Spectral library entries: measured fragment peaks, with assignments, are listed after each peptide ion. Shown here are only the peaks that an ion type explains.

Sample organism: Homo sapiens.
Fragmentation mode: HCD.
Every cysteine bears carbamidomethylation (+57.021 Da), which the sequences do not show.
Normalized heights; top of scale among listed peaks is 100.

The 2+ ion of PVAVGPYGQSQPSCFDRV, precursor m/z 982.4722
143.119	3	int(VA-CO)
155.082	4	int(GP)
169.134	35	a2
171.114	2	int(VA)
197.129	42	b2
254.150	2	int(VGP)
268.166	100	b3
274.186	15	y2
318.146	2	int(GPY)
325.187	8	int(AVGP)
339.240	23	a4
367.235	26	b4
389.217	4	y3
396.259	9	a5
424.256	13	b5
536.285	3	y4
684.375	3	b7
770.853	4	y13^2
783.357	4	y6
799.364	5	y14^2
880.397	65	y7
1008.465	12	y8
1084.539	4	b11
1095.483	24	y9
1223.541	10	y10
1280.572	27	y11
1443.636	4	y12
1540.684	37	y13
1597.712	69	y14
1696.761	16	y15
1767.824	10	y16
1768.824	12	y16 13C
Estimated probability: 0.99

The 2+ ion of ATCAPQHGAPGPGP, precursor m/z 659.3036
101.071	2	imm. Q
110.072	12	imm. H
116.071	49	y1
133.043	27	imm. C(cam)
145.097	10	a2
155.081	27	b2-H2O
173.092	30	b2
232.075	6	int(CA)
270.144	89	y3
309.155	31	y4-H2O
315.111	26	b3-H2O
327.167	18	y4
333.122	9	b3
404.157	6	b4
420.197	4	int(PQHG)
424.219	100	y5
491.236	24	int(PQHGA)
515.728	4	b11-H2O^2
524.731	4	b11^2
564.254	4	b12-H2O^2
689.337	5	y8
738.335	3	a7
766.328	10	b7
823.347	22	b8
866.396	18	a9
876.370	16	b9-H2O
894.387	88	b9
914.446	45	y10
985.473	13	y11
1048.460	41	b11
1145.506	5	b12
1202.529	14	b13
Estimated probability: 0.99

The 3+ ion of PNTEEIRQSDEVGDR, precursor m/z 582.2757
158.093	4	y1-NH3
173.057	2	int(GD)
175.119	59	y1
184.108	21	a2
195.077	4	b2-NH3
212.103	100	b2
216.098	3	int(NT)
295.141	3	b3-H2O
296.125	3	b3-NH3
313.151	18	b3
330.141	3	y3-NH3
331.124	2	int(QSD)
347.168	20	y3
425.169	4	b4-NH3
442.194	5	b4
446.237	28	y4
531.252	13	y9^2
553.231	4	b5-H2O
554.214	4	b5-NH3
557.270	5	y5-H2O
571.237	16	b5
575.279	43	y5
576.605	34	prec-NH3^3
585.771	3	b10^2
587.797	28	y10^2
652.317	19	y11^2
690.304	10	y6
716.838	23	y12^2
767.362	64	y13^2
777.336	11	y7
785.857	5	b14^2
815.376	5	y14-H2O^2
815.871	14	y14-NH3^2
824.380	39	y14^2
905.398	5	y8
Estimated probability: 0.99